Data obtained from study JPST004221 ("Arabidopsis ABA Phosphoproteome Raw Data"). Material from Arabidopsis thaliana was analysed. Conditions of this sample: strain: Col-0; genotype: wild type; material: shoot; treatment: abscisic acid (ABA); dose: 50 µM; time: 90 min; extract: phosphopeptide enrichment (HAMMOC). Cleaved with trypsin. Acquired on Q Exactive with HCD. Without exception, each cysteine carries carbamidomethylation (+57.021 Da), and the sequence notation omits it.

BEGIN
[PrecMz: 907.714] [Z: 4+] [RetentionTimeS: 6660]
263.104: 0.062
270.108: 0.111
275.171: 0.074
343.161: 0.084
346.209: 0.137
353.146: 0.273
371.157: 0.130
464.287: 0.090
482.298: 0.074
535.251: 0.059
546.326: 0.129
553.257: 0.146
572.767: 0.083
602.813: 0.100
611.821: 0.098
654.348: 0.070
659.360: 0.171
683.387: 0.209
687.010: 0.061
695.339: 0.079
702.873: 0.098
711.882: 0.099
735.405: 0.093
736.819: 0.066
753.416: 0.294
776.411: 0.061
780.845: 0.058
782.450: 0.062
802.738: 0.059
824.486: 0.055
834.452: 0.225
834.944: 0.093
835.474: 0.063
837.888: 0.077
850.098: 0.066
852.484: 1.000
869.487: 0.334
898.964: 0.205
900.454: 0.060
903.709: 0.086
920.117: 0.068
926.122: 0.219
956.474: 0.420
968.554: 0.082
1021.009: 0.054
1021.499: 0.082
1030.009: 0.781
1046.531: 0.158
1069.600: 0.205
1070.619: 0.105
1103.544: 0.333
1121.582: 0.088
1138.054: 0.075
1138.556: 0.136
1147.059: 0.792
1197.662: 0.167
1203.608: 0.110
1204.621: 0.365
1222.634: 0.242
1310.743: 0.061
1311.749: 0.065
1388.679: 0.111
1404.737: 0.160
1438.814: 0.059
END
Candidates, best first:
  APITVGDVVPDGTISFFDENDQLQTVSVHSIAAGK (prob. 0.98)
Calculated mass: 3626.8104 Da | Explained intensity: 76% | Precursor neutral mass: 3626.827 Da | Order not shown by the fragments: A1-V5, G6-D7, P10-G12, E19-D21, S30-I31, A33-K35
Peak identities:
b9+	852.484
y21++	1147.059
y19++	1030.009
y18++	956.474
b13-H2O+	1204.621
y9+	869.487
y20++	1103.544
b8+	753.416
b13+	1222.634
y26+++	926.122
y7+	683.387
y11+	1069.600
y17++	898.964
y12+	1197.662
b15-H2O+	1404.737
y4+	346.209
y21-NH3++	1138.556
PDGT internal	371.157
y6+	546.326
PDG internal	270.108
y26++	1388.679
y22++	1203.608
b8-H2O+	735.405
b5-H2O+	464.287
b12+	1121.582
y10+	968.554
y19-NH3++	1021.499
y21-H2O++	1138.054
y3+	275.171
b5+	482.298
b7+	654.348
y13+ isotope	1311.749
y8+	782.450
FD internal	263.104
y13+	1310.743
y19+++	687.010
y14+	1438.814
y22+++	802.738
a9+	824.486
y19-H2O++	1021.009